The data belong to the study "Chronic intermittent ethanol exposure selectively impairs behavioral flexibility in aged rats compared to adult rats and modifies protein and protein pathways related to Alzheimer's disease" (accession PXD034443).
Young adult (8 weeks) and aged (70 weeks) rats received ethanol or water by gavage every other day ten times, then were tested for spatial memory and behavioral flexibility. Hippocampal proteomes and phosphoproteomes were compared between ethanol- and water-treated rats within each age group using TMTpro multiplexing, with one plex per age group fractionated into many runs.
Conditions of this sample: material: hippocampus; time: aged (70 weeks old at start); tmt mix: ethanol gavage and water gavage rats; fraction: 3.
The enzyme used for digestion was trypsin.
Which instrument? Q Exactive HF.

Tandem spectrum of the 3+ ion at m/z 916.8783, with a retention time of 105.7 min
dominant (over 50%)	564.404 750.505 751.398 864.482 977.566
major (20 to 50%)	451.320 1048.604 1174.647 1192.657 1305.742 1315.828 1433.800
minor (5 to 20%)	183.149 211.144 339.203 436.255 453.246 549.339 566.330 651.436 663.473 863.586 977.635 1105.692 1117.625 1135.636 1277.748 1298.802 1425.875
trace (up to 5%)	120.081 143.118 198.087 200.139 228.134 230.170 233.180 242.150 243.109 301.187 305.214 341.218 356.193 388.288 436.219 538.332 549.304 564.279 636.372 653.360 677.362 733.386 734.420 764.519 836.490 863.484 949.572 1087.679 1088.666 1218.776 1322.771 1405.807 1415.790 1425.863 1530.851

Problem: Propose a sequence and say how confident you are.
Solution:
* (tmtpro)-MISDLIASGIQPLQNLSVLK(tmtpro), confident

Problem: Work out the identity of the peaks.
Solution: y1 at 451.320, y2 at 564.404, y3 at 663.473, y4 at 750.505, y5 at 863.586, y6 at 977.635, y7 at 1105.692, y8 at 1218.776, y9 at 1315.828, b1 at 436.255, b2 at 549.339, b3 at 636.372, b4 at 751.398, b5 at 864.482, b6 at 977.566, b7 at 1048.604, b8 at 1135.636, b9 at 1192.657, b10 at 1305.742, b11 at 1433.800, b12 at 1530.851, y7-H2O at 1087.679, y7-NH3 at 1088.666, y9-NH3 at 1298.802, y10-H2O at 1425.875, b4-H2O at 733.386, b8-H2O at 1117.625, b9-H2O at 1174.647, b11-H2O at 1415.790, a5 at 836.490, a6 at 949.572, a10 at 1277.748, a11 at 1405.807, int. PL-CO at 183.149, int. NL-CO at 200.139, int. PL at 211.144, int. NL at 228.134, int. IQ at 242.150, int. QN at 243.109, int. IQP at 339.203, int. LQN at 356.193, int. PLQN at 453.246, int. PLQNL at 566.330, int. PLQNLS at 653.360, intact tag at 305.214

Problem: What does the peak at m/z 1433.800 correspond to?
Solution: The signal at m/z 1433.800 corresponds to b11, namely the first 11 residues (MISDLIASGIQ), charge 1+.

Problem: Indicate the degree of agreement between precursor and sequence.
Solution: Theoretical m/z 916.8778; mass error +0.5 ppm.

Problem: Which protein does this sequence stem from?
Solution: Maleylacetoacetate isomerase (Gstz1, P57113), residues 101 to 120.